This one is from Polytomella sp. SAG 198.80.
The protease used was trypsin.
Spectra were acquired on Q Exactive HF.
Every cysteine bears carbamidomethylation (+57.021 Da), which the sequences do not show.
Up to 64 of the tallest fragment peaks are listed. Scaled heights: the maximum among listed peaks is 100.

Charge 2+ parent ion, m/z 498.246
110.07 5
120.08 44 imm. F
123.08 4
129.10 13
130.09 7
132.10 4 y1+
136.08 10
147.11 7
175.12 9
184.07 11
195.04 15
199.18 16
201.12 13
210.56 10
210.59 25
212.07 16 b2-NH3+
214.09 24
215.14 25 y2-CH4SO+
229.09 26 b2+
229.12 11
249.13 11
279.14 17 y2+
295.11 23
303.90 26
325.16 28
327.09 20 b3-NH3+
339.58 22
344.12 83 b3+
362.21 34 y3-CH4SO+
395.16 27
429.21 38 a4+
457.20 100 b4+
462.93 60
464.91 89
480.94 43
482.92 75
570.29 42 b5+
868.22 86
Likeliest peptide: NNDLIFM(+15.99)L
Estimated confidence: high
Elemental formula: C44H70N10O14S
Share of listed intensity explained: 40%
Backbone bonds with an ion: 6 of 7
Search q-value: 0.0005
Protein match: Radial spoke head protein 9 homolog (PPAR00522_LOCUS14047, A0A7S0V3D7)
Residues: 261-268
Neutral mass: 994.477 Da
Residues whose order the peaks leave open: none